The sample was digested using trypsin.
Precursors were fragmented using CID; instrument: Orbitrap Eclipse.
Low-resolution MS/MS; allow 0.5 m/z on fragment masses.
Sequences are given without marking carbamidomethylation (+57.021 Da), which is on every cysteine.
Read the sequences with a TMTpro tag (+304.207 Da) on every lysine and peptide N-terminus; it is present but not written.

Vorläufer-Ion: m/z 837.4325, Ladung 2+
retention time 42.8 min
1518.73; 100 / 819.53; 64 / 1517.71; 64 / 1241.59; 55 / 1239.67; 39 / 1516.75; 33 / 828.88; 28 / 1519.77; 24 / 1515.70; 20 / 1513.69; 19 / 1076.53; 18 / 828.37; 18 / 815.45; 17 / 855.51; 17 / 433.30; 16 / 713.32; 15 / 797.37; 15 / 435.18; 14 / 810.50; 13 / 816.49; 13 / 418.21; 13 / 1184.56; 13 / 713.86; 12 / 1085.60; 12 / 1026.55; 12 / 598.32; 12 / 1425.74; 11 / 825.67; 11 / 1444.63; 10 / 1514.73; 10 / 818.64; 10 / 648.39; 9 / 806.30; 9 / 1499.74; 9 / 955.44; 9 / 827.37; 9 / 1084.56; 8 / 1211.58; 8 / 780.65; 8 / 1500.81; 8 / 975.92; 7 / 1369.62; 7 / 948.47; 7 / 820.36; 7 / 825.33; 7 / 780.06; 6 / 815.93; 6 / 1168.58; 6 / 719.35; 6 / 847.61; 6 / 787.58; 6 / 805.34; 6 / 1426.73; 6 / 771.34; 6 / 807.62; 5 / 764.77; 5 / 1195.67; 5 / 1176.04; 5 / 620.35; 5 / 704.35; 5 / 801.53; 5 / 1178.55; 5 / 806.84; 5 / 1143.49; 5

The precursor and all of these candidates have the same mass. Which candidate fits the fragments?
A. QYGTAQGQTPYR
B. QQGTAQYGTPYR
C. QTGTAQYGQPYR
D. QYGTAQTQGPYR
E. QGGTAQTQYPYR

E fits best. The counts of b and y ions that match are 6 for A, 7 for B, 6 for C, 7 for D and 15 for E.

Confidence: 0.99
Explained peaks:
- y3, 435.18
- y4, 598.32
- y6, 827.37
- y7, 955.44
- y8, 1026.55
- y10, 1184.56
- y11, 1241.59
- b1, 433.30
- b4, 648.39
- b5, 719.35
- b6, 847.61
- b7, 948.47
- b8, 1076.53
- b9, 1239.67
- b11, 1499.74
- y3-NH3, 418.21
- a4, 620.35
- p-H2O 2+, 828.37
- b11 13C, 1500.81